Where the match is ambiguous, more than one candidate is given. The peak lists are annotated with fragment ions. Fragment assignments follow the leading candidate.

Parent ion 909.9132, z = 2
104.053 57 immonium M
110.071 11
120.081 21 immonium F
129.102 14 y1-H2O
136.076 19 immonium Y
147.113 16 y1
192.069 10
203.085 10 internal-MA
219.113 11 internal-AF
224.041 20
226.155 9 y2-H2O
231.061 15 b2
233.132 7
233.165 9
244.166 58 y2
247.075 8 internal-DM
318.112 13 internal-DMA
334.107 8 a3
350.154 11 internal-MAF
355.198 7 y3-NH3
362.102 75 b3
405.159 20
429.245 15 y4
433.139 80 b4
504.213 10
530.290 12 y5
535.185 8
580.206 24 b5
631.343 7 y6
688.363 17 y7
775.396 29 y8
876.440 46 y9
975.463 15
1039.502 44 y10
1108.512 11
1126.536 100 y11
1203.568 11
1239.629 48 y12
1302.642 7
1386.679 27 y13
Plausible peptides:
#1 DDMAFLSYTSGTTGQPK - 99%
Molecular formula: C78H119N19O29S; Monoisotopic mass: 1817.8142 Da; Matched intensity: 85%; Cleavages seen: 14 of 16; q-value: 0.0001; Measured neutral mass: 1817.812 Da

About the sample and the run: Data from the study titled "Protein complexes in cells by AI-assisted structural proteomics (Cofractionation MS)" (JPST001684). Sample from Bacillus subtilis subsp. subtilis str. 168. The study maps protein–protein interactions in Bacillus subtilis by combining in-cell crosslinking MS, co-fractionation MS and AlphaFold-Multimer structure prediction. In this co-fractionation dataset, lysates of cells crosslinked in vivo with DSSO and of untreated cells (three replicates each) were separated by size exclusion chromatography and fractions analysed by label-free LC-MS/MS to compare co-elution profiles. The sample: strain: 168. Digest: trypsin. What were the spectra measured on? Q Exactive.